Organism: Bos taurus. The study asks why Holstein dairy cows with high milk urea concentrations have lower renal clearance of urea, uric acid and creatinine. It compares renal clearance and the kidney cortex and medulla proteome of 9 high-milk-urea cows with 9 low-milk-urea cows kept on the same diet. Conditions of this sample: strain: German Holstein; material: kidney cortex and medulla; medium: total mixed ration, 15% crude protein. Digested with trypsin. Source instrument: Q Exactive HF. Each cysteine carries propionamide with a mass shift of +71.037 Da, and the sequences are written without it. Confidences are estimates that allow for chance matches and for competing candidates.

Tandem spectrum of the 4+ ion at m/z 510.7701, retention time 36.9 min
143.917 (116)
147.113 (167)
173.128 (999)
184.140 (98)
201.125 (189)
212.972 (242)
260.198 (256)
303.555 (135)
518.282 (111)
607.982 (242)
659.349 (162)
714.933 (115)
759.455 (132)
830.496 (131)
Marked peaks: y1 (147.113), a2 (173.128), b2 (201.125), y2 (260.198), y4 (518.282), y6 (759.455), y7 (830.496)
Peptide call: TVQQHQM[Oxidation]VNQALKEEIK 0.90
Formula: C86H146N26O29S
Calculated mass: 2039.0470 Da
Precursor error: +2.1 ppm
Explained intensity: 64%
Bond coverage: 6 of 16
Measured neutral mass: 2039.051 Da
Order not shown by the fragments: T1-V2, Q3-Q10, L12-K13